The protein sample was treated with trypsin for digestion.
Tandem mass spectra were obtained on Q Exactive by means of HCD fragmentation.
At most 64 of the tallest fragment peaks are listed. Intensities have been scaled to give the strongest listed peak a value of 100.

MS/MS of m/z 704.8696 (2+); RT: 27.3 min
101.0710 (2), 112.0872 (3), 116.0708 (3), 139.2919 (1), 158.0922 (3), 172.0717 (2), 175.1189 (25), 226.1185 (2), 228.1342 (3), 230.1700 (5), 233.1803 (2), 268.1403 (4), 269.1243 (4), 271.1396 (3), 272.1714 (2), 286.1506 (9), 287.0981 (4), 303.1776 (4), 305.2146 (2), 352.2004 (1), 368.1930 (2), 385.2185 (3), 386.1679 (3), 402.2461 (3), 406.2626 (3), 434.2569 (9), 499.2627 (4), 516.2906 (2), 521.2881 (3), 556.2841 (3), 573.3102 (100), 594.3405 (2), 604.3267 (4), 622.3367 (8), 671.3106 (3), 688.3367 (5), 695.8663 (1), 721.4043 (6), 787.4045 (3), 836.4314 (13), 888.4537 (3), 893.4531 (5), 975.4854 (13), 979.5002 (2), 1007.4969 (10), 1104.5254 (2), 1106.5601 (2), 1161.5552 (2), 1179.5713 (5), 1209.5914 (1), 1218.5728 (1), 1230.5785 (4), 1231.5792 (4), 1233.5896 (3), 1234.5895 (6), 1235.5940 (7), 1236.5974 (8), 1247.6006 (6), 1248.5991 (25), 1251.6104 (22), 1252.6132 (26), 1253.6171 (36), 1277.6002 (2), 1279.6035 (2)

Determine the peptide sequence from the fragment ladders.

The precursor's neutral mass is 1407.725 Da, given m/z 704.8696 and charge 2+.

y series | from C-terminus | start H2O + H+ (19.018):
y1 175.1189: +156.1011 = R
y2 303.1776: +128.0587 = Q
y3 402.2461: +99.0685 = V
y4 516.2906: +114.0445 = N
y5 573.3102: +57.0196 = G
y6 688.3367: +115.0265 = D
y7 787.4045: +99.0678 = V
y8 888.4537: +101.0492 = T
y9 975.4854: +87.0317 = S
The whole peptide (MH+) lies 433.25 above the last y ion, matching E with the terminal +304.21

b ions in order from the N-terminus, measured from a proton (1.007):
b1 434.2569: +433.2496 = E with the terminal +304.21
b2 521.2881: +87.0312 = S
b3 622.3367: +101.0486 = T
b4 721.4043: +99.0676 = V
b5 836.4314: +115.0271 = D
b6 893.4531: +57.0217 = G
b7 1007.4969: +114.0438 = N
b8 1106.5601: +99.0632 = V
End of the b ladder to MH+ - H2O: 284.16 = a gap that fits Q + R (order open)

Matched to [TMTpro]-ESTVDGNVQR, 1407.728 Da calc.

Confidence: 99%
Interpreted peaks: 101.0710: Imm-Q, 112.0872: Imm-R-NH3, 158.0922: y1-NH3, 172.0717: GN internal, 175.1189: y1, 228.1342: VQ internal, 271.1396: GNV internal, 286.1506: y2-NH3, 287.0981: DGN internal, 303.1776: y2, 305.2146: whole tag, 385.2185: y3-NH3, 386.1679: VDGN internal, 402.2461: y3, 406.2626: a1, 434.2569: b1, 499.2627: y4-NH3, 516.2906: y4, 521.2881: b2, 556.2841: y5-NH3, 573.3102: y5, 594.3405: a3, 604.3267: b3-H2O, 622.3367: b3, 671.3106: y6-NH3, 688.3367: y6, 695.8663: prec-H2O^2, 721.4043: b4, 787.4045: y7, 836.4314: b5, 888.4537: y8, 893.4531: b6, 975.4854: y9, 979.5002: a7, 1007.4969: b7, 1106.5601: b8